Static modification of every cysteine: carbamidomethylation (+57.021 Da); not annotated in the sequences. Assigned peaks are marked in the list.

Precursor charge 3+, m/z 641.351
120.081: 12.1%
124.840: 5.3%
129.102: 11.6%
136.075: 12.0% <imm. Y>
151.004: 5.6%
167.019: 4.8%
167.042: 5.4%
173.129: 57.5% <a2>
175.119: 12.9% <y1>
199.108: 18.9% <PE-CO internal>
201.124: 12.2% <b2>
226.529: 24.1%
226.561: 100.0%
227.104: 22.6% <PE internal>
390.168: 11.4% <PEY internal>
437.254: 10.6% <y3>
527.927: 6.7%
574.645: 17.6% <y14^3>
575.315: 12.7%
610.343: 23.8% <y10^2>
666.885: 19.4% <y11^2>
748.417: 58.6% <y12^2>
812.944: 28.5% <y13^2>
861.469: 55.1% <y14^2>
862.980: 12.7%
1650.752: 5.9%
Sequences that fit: {"TVPEYLALVVERDVYR": "fairly confident"}
Mods: none
Monoisotopic mass: 1921.0309 Da
Intensity explained: 64%
Bond coverage: 7 of 15
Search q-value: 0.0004
Observed mass: 1921.031 Da
Order not shown by the fragments: T1-V2, A7-D13, V14-Y15

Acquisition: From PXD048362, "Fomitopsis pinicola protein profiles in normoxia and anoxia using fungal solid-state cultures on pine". Sample origin: Fomitopsis pinicola. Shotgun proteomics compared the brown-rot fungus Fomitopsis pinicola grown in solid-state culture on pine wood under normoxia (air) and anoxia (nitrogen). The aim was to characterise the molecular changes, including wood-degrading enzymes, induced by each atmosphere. Cleaved with trypsin. The instrument in this experiment was Orbitrap Exploris 480.